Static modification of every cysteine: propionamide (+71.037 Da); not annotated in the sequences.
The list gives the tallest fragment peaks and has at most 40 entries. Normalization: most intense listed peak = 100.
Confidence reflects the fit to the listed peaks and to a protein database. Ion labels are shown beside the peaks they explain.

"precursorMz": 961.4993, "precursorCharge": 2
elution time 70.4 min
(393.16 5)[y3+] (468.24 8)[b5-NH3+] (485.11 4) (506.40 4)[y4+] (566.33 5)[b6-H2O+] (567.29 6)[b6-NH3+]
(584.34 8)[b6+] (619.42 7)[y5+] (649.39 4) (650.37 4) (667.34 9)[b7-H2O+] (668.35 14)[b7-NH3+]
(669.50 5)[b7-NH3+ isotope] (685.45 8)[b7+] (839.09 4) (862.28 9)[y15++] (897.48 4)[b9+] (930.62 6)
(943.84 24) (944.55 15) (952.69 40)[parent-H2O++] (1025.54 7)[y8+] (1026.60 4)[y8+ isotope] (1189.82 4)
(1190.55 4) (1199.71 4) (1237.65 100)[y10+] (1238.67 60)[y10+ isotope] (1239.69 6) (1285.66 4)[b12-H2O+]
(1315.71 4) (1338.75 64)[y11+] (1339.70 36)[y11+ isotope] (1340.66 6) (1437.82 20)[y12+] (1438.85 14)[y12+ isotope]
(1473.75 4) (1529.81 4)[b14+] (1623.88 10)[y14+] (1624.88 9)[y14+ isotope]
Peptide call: QAVGEVTPDYQDILFVK - 99%
Mods: none; Calculated monoisotopic mass: 1920.9833 Da; Share of listed intensity explained: 83%; Taxon: Clostridioides difficile; Precursor neutral mass: 1920.984 Da

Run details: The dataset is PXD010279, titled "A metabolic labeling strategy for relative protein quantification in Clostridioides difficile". Organism of origin: Clostridioides difficile 630. Recorded for this sample: strain: 630Δerm; material: cells; extract: cytosolic protein fraction; medium: brain heart infusion (BHI) complex medium; time: late exponential phase; internal standard: 15N-labelled cells grown on 15N-CDCM. Peptides were generated by digestion with trypsin. Measured on LTQ Orbitrap Velos (CID). Fragment masses are of low resolution, good to about 0.5 m/z.